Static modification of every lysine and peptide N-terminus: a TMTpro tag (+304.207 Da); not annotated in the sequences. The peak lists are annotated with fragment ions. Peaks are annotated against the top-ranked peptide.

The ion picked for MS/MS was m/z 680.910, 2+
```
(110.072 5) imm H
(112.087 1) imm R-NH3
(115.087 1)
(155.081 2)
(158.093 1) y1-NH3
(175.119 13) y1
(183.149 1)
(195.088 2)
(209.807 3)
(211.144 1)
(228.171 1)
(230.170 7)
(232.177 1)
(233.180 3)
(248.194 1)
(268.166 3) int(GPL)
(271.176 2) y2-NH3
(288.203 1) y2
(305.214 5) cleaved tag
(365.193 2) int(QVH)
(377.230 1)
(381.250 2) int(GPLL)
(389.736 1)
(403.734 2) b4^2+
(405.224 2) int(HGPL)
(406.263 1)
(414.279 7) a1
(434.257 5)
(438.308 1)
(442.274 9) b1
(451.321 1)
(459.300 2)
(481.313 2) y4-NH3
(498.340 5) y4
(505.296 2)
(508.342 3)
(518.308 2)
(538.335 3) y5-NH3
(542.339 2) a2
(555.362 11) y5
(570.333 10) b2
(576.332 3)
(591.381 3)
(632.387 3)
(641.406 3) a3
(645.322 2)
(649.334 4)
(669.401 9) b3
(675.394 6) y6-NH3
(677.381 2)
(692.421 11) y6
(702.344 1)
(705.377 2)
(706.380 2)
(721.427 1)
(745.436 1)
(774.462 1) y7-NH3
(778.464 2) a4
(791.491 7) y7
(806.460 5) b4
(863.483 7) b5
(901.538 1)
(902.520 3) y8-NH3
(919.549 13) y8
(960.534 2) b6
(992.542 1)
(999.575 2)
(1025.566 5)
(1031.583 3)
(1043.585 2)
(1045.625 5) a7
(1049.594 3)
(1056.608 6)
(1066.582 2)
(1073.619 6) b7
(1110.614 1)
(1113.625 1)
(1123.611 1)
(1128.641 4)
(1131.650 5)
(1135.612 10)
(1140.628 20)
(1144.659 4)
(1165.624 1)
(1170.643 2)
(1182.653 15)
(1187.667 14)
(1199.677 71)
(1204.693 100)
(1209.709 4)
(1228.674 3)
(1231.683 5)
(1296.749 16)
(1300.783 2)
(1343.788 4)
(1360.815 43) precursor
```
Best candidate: HQVHGPLLR, almost certain, 99%
PTMs: only the fixed ones; Chemical formula: C55[13C]7H102N18[15N]2O14; Backbone bonds with an ion: 8 of 8; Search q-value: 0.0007; From protein: Basement membrane-specific heparan sulfate proteoglycan core protein (HSPG2, P98160); Taxon: Homo sapiens

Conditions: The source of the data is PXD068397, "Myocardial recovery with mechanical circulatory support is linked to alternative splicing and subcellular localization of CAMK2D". The sample was obtained from Homo sapiens. The protease used was trypsin. Acquired on Q Exactive HF-X. The peak lists were processed by MaxQuant, which moves fragments of known charge to their 1+ m/z.